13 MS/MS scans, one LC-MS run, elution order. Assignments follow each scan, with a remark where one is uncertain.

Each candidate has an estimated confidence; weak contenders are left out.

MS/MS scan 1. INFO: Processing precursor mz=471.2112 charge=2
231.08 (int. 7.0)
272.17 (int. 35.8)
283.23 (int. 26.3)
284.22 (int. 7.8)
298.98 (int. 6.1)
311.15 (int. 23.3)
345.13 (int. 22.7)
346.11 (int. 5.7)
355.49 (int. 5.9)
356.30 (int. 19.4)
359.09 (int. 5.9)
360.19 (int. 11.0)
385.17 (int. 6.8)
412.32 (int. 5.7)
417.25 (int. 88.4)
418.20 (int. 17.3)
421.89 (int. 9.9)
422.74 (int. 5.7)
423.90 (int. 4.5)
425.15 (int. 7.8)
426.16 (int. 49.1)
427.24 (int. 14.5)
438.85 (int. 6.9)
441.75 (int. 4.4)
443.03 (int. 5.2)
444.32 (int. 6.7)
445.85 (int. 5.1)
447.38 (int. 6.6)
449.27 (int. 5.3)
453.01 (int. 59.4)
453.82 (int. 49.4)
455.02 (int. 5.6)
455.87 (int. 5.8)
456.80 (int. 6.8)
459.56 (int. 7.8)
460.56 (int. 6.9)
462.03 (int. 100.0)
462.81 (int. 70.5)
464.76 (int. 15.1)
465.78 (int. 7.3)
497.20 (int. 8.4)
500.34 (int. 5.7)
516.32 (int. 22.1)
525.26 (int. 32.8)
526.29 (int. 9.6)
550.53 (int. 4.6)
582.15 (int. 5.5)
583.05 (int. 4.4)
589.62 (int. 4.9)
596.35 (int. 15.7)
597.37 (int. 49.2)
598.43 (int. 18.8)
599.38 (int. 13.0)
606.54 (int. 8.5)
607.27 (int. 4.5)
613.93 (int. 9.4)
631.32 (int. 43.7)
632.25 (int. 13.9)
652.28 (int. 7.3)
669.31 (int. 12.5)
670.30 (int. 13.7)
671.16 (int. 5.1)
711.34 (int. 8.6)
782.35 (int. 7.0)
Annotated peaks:
462.03 → precursor-H2O 2+
417.25 → y4
426.16 → b3
631.32 → y6
525.26 → b4
283.23 → a2
311.15 → b2
516.32 → y5
418.20 → y4 isotope
427.24 → b3 isotope
632.25 → y6 isotope
360.19 → y3
526.29 → b4 isotope
497.20 → a4
582.15 → b5
Proposed sequence: M(diox)FDVGGQR
Estimated confidence: probable, 85%
Elemental formula: C38H60N12O14S
Theoretical neutral mass: 940.4073 Da
Mass error: +0.6 ppm
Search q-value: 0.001
Precursor neutral mass: 940.408 Da

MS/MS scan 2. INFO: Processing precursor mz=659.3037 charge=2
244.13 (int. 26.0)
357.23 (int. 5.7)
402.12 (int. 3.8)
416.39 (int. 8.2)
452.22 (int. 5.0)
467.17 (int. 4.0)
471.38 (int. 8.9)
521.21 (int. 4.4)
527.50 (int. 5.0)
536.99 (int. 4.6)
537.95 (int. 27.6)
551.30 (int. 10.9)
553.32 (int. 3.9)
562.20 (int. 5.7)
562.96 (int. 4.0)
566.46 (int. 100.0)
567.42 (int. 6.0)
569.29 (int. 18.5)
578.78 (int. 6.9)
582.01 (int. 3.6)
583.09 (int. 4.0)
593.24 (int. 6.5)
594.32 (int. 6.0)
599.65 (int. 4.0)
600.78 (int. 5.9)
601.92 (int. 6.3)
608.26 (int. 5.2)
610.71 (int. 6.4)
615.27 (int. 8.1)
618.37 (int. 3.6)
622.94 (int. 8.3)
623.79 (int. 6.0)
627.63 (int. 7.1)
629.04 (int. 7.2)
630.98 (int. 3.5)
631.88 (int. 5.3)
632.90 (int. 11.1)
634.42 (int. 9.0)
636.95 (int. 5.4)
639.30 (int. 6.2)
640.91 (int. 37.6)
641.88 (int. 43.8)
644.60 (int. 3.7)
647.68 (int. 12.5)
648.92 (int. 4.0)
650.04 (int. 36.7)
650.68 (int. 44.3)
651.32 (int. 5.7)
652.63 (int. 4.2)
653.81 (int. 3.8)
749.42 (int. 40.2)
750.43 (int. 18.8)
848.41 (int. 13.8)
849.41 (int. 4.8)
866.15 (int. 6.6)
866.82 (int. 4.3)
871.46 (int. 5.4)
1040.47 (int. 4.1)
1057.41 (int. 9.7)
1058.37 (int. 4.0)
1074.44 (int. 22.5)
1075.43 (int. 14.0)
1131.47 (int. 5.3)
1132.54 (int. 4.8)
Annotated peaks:
566.46 → y10 2+
650.68 → precursor-H2O 2+
749.42 → y6
537.95 → y9 2+
244.13 → b3 or y2
1074.44 → b10
750.43 → y6 isotope
569.29 → b6
1075.43 → b10 isotope
848.41 → y7
551.30 → b6-H2O
1057.41 → b10-NH3
634.42 → y5
471.38 → y4
357.23 → y3
1131.47 → y10
452.22 → b5-H2O
1132.54 → y10 isotope
849.41 → y7 isotope
1058.37 → b10-NH3 isotope
Proposed sequence: GEGPEVDM(diox)NLPK
Estimated confidence: probable, 90%
Elemental formula: C54H88N14O22S
Theoretical neutral mass: 1316.5918 Da
Mass error: +0.8 ppm
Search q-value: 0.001
Precursor neutral mass: 1316.593 Da

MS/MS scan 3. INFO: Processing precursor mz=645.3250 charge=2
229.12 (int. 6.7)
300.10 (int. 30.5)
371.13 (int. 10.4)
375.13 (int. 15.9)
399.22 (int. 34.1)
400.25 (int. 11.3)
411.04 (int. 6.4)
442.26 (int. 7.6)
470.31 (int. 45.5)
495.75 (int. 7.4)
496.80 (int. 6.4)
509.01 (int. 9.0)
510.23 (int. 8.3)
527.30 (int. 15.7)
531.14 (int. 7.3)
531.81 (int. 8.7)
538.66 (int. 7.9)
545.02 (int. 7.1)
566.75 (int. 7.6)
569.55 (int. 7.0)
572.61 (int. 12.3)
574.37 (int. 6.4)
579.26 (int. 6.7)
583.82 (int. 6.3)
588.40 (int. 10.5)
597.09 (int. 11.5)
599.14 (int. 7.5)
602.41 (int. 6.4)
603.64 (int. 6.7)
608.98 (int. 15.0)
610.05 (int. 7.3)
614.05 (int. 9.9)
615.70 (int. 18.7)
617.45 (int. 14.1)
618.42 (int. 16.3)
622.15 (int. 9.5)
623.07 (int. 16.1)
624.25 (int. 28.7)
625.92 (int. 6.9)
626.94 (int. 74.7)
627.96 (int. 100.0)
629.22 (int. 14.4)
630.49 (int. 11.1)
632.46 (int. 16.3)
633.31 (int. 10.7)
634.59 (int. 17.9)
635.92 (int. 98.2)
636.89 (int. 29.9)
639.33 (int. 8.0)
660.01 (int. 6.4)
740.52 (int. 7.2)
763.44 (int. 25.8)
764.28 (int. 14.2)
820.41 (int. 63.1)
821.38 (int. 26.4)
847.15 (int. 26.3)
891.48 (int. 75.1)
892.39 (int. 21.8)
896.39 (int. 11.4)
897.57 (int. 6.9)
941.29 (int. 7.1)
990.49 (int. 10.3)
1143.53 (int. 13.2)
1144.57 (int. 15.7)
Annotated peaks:
635.92 → precursor-H2O 2+
891.48 → y8
820.41 → y7
470.31 → b5
399.22 → b4
300.10 → b3
624.25 → b7
821.38 → y7 isotope
763.44 → y6
892.39 → y8 isotope
527.30 → b6
764.28 → y6 isotope
1143.53 → b11
400.25 → b4 isotope
990.49 → y9
442.26 → a5
495.75 → y9 2+
229.12 → b2
Proposed sequence: DLAVAGPEM(diox)QVK
Estimated confidence: probable, 85%
Elemental formula: C54H92N14O20S
Theoretical neutral mass: 1288.6333 Da
Mass error: +1.7 ppm
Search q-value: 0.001
Precursor neutral mass: 1288.635 Da

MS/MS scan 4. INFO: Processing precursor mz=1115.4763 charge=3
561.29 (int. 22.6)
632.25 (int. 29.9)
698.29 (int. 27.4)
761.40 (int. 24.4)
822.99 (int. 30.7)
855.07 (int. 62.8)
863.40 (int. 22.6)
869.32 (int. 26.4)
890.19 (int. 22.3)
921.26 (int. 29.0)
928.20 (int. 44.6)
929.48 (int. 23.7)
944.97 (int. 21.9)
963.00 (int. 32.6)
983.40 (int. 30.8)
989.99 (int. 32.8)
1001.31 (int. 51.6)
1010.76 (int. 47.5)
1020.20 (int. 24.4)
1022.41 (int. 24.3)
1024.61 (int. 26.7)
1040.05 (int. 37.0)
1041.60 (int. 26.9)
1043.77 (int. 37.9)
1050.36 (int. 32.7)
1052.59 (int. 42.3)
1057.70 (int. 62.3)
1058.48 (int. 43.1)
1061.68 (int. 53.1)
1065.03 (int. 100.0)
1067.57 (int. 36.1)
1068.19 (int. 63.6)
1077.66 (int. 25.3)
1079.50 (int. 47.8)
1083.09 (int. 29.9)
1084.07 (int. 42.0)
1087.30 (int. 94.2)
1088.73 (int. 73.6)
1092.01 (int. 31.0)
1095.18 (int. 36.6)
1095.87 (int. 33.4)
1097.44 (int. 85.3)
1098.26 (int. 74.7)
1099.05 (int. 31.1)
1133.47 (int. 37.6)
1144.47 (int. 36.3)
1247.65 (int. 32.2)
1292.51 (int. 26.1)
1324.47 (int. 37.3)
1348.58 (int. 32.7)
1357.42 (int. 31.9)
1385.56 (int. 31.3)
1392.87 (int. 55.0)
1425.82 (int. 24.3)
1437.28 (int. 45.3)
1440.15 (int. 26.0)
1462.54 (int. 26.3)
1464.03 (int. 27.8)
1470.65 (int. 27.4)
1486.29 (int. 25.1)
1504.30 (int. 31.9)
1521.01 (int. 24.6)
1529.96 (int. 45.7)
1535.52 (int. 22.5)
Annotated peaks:
1392.87 → b26 2+
1144.47 → y21 2+
1095.87 → y20 2+
1247.65 → y12
1357.42 → b25 2+
632.25 → y6
921.26 → b17 2+
1462.54 → b28-H2O 2+
1292.51 → b24 2+
761.40 → y7
561.29 → y5
863.40 → b16 2+
Proposed sequence: TAM(diox)STPHVAEPAENEQDEQDENGAEASADLR
Estimated confidence: outside chance, 30%
Precursor neutral mass: 3343.407 Da

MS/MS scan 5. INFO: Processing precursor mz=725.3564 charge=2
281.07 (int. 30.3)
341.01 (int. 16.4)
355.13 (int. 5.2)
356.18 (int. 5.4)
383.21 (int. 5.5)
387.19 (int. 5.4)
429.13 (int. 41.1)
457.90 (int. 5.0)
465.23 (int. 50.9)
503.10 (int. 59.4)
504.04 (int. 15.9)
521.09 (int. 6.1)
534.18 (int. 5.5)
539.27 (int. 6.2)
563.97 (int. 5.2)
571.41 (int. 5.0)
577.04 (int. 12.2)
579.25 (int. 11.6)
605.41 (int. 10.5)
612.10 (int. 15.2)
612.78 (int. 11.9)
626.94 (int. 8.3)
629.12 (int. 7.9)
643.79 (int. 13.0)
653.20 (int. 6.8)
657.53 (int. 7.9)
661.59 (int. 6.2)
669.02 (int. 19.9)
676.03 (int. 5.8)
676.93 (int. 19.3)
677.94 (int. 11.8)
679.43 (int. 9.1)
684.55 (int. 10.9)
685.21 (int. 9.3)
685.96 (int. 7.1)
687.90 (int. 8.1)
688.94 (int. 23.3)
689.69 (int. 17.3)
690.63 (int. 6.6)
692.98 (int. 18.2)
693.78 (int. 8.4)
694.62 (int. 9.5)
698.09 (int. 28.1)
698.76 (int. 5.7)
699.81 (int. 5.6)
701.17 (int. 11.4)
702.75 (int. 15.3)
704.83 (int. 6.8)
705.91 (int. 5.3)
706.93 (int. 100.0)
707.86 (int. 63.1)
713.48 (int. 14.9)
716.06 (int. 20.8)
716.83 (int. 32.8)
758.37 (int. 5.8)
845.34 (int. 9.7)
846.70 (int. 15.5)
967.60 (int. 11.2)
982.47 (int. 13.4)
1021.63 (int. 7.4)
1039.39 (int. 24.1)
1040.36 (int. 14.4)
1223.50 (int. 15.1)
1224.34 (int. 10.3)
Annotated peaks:
1039.39 → y9
669.02 → y12 2+
1223.50 → y11
1040.36 → y9 isotope
982.47 → y8
577.04 → y10 2+
701.17 → y5
605.41 → b6
1224.34 → y11 isotope
845.34 → y7
758.37 → y6
383.21 → a4
Proposed sequence: IIALGHSGFEM(diox)DK
Estimated confidence: probable, 85%
Elemental formula: C63H100N16O21S
Theoretical neutral mass: 1448.6970 Da
Mass error: +0.9 ppm
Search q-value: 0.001
Precursor neutral mass: 1448.698 Da

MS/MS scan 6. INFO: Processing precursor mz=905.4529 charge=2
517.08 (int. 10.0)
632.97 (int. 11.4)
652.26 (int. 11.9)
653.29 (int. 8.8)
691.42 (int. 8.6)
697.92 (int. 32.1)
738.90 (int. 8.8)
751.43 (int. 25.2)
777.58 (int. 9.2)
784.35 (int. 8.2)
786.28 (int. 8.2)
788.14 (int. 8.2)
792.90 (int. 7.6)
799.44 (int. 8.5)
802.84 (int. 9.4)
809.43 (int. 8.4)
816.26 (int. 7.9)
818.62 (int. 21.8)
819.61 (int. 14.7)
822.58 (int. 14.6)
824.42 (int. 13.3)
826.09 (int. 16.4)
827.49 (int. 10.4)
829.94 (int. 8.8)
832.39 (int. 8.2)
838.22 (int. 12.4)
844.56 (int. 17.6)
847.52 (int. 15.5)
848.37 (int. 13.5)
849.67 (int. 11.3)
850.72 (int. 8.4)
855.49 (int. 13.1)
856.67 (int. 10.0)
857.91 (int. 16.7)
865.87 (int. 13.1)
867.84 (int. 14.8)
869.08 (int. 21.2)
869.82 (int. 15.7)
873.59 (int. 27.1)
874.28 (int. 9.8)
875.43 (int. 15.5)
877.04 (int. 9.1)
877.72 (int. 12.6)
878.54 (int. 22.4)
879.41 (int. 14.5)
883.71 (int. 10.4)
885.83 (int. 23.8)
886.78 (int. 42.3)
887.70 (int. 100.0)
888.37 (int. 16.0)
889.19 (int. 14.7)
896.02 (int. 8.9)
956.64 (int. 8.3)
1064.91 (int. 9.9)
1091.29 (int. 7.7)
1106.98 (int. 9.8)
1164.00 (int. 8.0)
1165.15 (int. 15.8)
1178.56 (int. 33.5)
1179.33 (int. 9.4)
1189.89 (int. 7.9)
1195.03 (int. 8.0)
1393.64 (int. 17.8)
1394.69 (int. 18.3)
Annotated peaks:
1178.56 → y11
751.43 → y7
875.43 → b7
822.58 → y8
652.26 → y6
Proposed sequence: LEEM(ox)INELAVAM(diox)TAVK
Estimated confidence: outside chance, 35%
Precursor neutral mass: 1808.891 Da

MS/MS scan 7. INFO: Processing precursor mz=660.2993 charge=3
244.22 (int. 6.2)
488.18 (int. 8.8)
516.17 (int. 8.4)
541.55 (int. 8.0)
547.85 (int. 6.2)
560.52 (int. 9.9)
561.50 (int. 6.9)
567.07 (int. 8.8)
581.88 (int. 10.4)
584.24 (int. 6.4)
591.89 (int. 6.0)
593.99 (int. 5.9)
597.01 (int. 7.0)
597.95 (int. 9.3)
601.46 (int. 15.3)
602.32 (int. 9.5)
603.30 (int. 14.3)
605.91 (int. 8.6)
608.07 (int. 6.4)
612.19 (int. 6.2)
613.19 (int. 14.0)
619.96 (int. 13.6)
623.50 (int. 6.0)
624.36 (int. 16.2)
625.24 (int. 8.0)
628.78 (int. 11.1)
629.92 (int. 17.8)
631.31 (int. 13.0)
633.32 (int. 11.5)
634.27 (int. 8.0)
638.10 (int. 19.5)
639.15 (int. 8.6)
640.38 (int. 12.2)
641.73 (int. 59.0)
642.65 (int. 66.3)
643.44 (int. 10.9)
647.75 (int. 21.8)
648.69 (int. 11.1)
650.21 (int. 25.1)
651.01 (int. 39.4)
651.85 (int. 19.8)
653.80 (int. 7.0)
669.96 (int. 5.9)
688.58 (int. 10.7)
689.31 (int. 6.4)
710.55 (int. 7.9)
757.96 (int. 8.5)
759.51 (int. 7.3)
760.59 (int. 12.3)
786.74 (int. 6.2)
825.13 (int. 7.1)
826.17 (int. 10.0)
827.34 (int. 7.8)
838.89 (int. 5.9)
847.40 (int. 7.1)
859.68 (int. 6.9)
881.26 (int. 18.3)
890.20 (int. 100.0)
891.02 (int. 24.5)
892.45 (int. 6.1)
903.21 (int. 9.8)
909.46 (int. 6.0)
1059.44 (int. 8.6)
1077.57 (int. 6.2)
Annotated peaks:
890.20 → y14 2+
601.46 → b11-H2O 2+
613.19 → y4
760.59 → y5
903.21 → b15 2+
567.07 → b10 2+ or y9-H2O 2+
516.17 → b9 2+
710.55 → y11 2+
847.40 → y6
653.80 → y10 2+
838.89 → b14 2+
Proposed sequence: SLEDDIRSDTSFM(diox)FQR
Estimated confidence: probable, 90%
Elemental formula: C82H127N23O32S
Theoretical neutral mass: 1977.8738 Da
Mass error: +1.1 ppm
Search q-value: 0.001
Precursor neutral mass: 1977.876 Da

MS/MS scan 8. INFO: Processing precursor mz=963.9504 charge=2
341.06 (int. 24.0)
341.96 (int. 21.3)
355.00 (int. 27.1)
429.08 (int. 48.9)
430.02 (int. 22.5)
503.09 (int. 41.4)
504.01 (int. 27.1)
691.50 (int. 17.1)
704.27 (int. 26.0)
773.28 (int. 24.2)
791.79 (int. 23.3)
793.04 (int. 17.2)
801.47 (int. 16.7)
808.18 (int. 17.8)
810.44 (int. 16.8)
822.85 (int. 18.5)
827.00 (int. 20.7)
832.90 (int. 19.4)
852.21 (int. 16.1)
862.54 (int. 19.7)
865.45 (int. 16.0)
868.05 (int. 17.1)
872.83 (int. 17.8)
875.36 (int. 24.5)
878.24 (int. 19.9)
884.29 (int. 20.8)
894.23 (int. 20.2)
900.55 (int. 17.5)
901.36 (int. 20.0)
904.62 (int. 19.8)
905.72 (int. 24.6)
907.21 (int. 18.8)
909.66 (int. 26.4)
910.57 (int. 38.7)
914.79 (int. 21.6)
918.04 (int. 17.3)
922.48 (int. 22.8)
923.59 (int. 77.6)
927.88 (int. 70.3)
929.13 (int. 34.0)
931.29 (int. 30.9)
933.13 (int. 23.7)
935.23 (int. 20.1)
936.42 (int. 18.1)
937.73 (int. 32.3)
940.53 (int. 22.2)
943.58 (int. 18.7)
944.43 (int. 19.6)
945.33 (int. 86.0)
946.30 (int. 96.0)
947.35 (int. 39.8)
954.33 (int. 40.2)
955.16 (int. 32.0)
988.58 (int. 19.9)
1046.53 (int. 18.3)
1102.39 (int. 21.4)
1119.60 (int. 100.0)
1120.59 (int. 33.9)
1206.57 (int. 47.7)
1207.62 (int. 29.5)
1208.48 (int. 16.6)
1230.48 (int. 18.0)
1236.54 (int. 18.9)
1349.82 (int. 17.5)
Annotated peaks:
1119.60 → y10
1206.57 → y11
1120.59 → y10 isotope
1207.62 → y11 isotope
704.27 → b7-NH3
1236.54 → b12
808.18 → b8
691.50 → y6
Proposed sequence: GPAFNM(diox)ASPESDFGINLK
Estimated confidence: uncertain, 40%
Precursor neutral mass: 1925.886 Da

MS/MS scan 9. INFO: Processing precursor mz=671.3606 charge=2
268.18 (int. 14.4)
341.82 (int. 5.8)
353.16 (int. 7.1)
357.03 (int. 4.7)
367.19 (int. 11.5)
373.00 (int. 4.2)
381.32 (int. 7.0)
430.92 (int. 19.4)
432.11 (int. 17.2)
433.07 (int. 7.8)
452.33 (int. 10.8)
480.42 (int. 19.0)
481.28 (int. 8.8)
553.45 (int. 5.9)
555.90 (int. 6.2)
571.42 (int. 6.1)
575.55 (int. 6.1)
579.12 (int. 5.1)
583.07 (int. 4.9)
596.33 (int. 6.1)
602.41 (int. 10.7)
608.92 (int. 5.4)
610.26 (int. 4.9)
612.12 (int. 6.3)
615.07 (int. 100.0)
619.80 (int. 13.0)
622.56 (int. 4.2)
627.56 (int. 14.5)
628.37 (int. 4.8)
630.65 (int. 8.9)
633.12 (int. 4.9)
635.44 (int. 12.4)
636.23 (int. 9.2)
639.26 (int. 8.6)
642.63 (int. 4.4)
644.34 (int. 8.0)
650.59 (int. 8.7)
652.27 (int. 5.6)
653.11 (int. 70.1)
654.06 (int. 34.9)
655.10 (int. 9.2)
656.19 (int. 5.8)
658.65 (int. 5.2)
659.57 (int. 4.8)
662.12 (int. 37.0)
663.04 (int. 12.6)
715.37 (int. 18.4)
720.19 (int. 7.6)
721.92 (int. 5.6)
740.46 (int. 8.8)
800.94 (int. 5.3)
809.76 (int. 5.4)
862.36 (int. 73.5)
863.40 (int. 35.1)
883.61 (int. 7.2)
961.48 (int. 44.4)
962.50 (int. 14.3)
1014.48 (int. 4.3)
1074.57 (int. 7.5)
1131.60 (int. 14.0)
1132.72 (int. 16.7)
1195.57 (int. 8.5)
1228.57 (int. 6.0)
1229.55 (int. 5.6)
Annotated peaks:
615.07 → y10 2+
862.36 → y6
961.48 → y7
662.12 → precursor-H2O 2+
863.40 → y6 isotope
480.42 → b5
715.37 → y5
268.18 → b3
962.50 → y7 isotope
1131.60 → y9
452.33 → a5
602.41 → y4
740.46 → b7
1195.57 → b10
1074.57 → y8
381.32 → b4
1228.57 → y10
1229.55 → y10 isotope
Proposed sequence: LPGLVFLYM(diox)EK
Estimated confidence: probable, 90%
Elemental formula: C64H100N12O17S
Theoretical neutral mass: 1340.7050 Da
Mass error: +1.2 ppm
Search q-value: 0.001
Precursor neutral mass: 1340.707 Da

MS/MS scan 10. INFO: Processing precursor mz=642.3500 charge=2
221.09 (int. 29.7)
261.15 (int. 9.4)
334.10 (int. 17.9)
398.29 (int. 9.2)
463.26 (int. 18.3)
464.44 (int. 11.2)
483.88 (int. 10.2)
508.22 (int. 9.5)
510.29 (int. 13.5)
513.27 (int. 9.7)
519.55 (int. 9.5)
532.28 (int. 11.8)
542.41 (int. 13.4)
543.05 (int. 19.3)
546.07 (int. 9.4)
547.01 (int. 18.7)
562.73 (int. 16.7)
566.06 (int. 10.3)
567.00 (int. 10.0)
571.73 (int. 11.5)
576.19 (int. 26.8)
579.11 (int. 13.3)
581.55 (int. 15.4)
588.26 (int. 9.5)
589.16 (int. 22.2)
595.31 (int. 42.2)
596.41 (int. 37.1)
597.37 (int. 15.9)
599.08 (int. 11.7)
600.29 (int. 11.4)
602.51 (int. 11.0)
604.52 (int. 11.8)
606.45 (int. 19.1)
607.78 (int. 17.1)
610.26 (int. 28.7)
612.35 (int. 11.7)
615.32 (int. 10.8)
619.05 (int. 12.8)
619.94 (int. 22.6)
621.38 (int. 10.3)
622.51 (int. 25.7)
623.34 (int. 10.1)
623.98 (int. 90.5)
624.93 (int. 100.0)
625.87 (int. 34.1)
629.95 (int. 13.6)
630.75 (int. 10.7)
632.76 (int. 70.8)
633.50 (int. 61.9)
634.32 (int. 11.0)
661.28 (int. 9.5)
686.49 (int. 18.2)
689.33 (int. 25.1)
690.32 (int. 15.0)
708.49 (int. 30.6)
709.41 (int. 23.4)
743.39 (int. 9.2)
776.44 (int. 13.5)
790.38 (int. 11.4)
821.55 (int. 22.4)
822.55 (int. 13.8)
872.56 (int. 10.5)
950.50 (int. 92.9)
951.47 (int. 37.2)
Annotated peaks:
950.50 → y8
633.50 → precursor-H2O 2+
595.31 → y5
951.47 → y8 isotope
708.49 → y6
221.09 → b2
576.19 → b5
689.33 → b6
821.55 → y7
463.26 → b4
334.10 → b3
822.55 → y7 isotope
776.44 → b7
532.28 → y9 2+
508.22 → y4
Proposed sequence: M(diox)GIEILSFTIK
Estimated confidence: probable, 90%
Elemental formula: C58H98N12O18S
Theoretical neutral mass: 1282.6843 Da
Mass error: +0.9 ppm
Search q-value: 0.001
Precursor neutral mass: 1282.685 Da

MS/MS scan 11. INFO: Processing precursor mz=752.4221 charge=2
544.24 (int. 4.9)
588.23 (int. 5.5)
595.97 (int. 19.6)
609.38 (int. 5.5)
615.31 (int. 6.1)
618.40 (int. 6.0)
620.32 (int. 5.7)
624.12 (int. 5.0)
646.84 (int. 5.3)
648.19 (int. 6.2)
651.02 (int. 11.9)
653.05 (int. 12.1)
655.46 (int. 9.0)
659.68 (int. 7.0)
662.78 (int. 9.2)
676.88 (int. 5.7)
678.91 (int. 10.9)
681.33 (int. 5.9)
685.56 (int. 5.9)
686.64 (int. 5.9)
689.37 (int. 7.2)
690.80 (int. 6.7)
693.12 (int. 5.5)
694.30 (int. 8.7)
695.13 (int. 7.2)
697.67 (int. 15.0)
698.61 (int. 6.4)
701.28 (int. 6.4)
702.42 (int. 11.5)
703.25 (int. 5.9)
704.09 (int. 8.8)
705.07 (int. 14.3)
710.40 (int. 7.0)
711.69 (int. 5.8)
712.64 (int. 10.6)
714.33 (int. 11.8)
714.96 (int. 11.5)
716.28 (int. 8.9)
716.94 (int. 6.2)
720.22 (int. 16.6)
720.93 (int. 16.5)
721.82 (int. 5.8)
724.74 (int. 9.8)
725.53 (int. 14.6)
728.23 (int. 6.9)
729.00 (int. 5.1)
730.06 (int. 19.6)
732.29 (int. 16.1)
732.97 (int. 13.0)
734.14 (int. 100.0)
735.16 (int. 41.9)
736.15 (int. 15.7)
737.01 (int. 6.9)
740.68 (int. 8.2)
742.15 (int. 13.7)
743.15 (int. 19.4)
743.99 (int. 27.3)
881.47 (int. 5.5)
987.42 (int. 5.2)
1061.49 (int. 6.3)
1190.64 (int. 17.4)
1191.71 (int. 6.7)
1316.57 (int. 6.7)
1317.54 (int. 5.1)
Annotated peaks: nothing assigned
Proposed sequence: none found
Precursor neutral mass: 1502.830 Da

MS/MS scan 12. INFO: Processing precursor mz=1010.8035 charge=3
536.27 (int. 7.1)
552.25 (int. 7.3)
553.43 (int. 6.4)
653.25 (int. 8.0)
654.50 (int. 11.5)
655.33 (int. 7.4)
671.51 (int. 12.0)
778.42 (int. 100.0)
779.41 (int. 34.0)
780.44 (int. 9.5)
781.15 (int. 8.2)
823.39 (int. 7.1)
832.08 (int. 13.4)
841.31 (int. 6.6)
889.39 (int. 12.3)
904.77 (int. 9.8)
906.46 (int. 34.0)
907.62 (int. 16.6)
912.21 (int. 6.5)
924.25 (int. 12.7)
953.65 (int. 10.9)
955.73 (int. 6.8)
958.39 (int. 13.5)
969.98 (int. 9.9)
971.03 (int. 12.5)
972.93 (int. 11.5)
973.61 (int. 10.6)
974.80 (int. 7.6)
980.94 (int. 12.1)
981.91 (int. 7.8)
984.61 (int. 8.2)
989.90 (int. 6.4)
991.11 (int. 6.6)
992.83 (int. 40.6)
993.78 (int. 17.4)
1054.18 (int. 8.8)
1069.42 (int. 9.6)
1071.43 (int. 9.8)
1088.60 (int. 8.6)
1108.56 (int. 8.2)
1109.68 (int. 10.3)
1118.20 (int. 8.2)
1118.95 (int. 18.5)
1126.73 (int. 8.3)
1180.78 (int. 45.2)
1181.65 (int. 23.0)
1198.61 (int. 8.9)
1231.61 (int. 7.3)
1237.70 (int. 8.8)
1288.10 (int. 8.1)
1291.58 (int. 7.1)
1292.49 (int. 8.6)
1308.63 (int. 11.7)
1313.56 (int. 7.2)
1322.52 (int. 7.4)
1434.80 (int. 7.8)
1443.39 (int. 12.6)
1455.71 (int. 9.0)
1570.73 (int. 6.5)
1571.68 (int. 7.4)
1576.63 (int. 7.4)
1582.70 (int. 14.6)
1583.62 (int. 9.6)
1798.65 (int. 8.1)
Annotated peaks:
778.42 → y6
1180.78 → y20 2+
779.41 → y6 isotope
906.46 → y7
907.62 → y7 isotope
889.39 → y7-NH3
671.51 → b7
1308.63 → b14
1069.42 → y8
1455.71 → b15
1198.61 → y9
1237.70 → b13
1054.18 → b20-H2O 2+
1088.60 → y18 2+
1108.56 → b12
1118.20 → b21-H2O 2+
1288.10 → y22 2+
653.25 → b7-H2O
1571.68 → b16 isotope
552.25 → b6-H2O
1313.56 → y10
536.27 → y4
1570.73 → b16
Proposed sequence: VSVVANTPSGPVEAFDFDEYQP(ox)EM(ox)LEK
Estimated confidence: favoured, 70%
Precursor neutral mass: 3029.389 Da

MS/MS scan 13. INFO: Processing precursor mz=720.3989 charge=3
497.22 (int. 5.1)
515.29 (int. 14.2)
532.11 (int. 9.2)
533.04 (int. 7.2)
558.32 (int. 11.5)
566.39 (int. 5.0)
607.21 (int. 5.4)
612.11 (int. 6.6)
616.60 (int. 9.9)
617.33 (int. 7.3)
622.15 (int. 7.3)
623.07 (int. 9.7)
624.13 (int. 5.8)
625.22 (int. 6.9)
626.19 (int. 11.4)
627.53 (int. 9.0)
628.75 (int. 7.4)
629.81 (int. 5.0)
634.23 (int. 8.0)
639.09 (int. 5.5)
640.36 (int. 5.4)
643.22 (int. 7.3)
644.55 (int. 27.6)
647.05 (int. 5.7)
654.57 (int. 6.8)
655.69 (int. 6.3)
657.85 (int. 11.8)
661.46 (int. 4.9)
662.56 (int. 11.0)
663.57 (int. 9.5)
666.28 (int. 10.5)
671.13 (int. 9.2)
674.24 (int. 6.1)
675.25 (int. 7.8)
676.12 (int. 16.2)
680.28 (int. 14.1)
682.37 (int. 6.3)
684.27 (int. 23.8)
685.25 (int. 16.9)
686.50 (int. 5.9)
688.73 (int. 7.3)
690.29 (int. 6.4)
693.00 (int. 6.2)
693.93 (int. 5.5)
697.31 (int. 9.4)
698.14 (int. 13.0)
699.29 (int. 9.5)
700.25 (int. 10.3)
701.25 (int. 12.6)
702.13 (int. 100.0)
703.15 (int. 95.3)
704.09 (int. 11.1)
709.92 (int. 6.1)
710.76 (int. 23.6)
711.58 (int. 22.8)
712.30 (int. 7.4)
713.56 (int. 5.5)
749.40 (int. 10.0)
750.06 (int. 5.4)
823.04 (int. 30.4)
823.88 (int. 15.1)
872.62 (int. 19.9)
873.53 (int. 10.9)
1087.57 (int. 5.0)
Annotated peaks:
823.04 → y15 2+
644.55 → y12 2+
872.62 → b8 or y16 2+
515.29 → b5
701.25 → y13 2+
558.32 → y6
662.56 → b6
749.40 → y14 2+
686.50 → y7
Proposed sequence: NSTIVFPLPIDM(diox)LQGIIGAK
Estimated confidence: outside chance, 35%
Precursor neutral mass: 2158.175 Da

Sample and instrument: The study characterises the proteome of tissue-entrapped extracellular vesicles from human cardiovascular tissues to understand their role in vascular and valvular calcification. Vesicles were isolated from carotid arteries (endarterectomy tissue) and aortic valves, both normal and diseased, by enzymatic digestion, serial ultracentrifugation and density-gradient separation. Sample details: organism: Homo sapiens; material: aortic valve tissue extracellular vesicles. The protease here was trypsin. Tandem mass spectra were obtained on Orbitrap Fusion Lumos by means of CID fragmentation. Fragment m/z values are accurate only to about 0.5.